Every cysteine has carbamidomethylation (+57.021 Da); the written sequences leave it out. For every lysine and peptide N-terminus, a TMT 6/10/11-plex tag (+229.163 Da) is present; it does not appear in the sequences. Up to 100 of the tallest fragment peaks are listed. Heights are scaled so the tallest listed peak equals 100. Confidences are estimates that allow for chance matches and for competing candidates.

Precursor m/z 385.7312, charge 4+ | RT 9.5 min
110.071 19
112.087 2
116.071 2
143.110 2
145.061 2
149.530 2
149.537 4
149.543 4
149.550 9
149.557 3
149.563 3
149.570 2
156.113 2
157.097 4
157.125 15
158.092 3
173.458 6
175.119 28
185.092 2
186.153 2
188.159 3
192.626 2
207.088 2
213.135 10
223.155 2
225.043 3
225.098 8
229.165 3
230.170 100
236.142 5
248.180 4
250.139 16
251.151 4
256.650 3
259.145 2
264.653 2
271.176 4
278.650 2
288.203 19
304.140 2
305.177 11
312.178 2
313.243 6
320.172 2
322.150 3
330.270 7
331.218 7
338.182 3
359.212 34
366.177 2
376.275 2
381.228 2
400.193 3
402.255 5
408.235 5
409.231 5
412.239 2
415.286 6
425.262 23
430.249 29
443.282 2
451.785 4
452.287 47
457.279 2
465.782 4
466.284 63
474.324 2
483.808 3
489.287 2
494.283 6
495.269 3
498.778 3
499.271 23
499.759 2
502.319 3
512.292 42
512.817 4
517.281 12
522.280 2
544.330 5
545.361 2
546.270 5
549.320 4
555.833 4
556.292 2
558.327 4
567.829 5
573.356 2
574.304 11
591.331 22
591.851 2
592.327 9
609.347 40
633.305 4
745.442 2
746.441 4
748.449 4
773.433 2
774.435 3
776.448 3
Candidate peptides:
1. EASGKPSHLR | 0.99
Calculated monoisotopic mass: 1538.8935 Da
Share of listed intensity explained: 71%
Bond coverage: 9 of 9
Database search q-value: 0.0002
Source protein: Outer dynein arm-docking complex subunit 3 (ODAD3, A5D8V7)
Protein positions: 31-40
Protein's organism: Homo sapiens
Precursor neutral mass: 1538.896 Da
Ions assigned: H immonium (110.071), R-NH3 immonium (112.087), internal SG (145.061), internal PS-CO (157.097), y(1)-NH3 (158.092), y(1) (175.119), internal PS (185.092), internal SH-H2O (207.088), y(3) 2+ (213.135), internal HL-CO (223.155), internal SH (225.098), whole tag (230.170), internal HL (251.151), y(4) 2+ (256.650), y(2)-NH3 (271.176), y(2) (288.203), internal PSH-H2O (304.140), y(5) 2+ (305.177), internal SHL-H2O (320.172), internal PSH (322.150), a(1) (331.218), internal SHL (338.182), b(1) (359.212), prec-H2O 4+ (381.228), a(2) (402.255), y(3)-NH3 (408.235), b(2)-H2O (412.239), internal GK (415.286), y(3) (425.262), b(2) (430.249), b(5)-H2O 2+ (457.279), b(5) 2+ (466.284), y(6) 2+ (483.808), a(3) (489.287), y(4)-H2O (494.283), y(4)-NH3 (495.269), b(3)-H2O (499.271), internal SGK (502.319), y(4) (512.292), b(3) (517.281), b(7)-H2O 2+ (549.320), y(8) 2+ (555.833), b(4)-H2O (556.292), b(7) 2+ (558.327), internal ASGK (573.356), b(4) (574.304), y(5)-H2O (591.331), y(5) (609.347)

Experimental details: Sample organism: Homo sapiens. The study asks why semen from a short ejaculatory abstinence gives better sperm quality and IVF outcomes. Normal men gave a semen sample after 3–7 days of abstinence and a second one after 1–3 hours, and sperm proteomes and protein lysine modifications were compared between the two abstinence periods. Sample details: material: sperm from semen; clinical group: normal. Protease: trypsin. Precursors were fragmented using HCD; instrument: Orbitrap Fusion.